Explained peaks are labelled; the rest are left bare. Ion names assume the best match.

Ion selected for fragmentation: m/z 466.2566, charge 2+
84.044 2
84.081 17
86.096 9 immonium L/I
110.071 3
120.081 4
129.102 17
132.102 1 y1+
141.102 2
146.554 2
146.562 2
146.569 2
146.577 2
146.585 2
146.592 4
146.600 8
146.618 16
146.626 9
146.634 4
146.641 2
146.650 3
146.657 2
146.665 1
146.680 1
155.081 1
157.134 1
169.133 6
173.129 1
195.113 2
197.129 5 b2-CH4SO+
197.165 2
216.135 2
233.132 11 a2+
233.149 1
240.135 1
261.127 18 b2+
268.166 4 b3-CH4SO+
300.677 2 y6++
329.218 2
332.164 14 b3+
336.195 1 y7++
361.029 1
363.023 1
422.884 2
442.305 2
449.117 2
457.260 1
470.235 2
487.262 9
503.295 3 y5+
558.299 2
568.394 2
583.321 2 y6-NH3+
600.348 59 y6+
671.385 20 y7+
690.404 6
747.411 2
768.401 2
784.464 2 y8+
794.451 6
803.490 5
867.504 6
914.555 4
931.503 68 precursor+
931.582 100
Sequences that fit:
- M(ox)LAPGGTRI [99%]
PTMs: oxidation on M1 | Molecular formula: C39H70N12O12S | Matched intensity: 44% | Backbone bonds with an ion: 5 of 8 | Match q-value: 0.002 | Residues the ladder does not order: G5-R8

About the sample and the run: Organism: Homo sapiens. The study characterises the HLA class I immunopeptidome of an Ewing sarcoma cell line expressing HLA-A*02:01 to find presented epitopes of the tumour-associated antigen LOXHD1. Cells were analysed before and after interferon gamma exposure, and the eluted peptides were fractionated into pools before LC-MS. Sample conditions: run type: fraction series; strain: SK-N-MC expressing HLA-A*02:01; material: cells; health: Ewing sarcoma; treatment: untreated; extract: HLA class I peptides (bb7.2 immunoprecipitation); fraction: 7. These peptides were analyzed without prior protease digestion. Instrument: Orbitrap Fusion.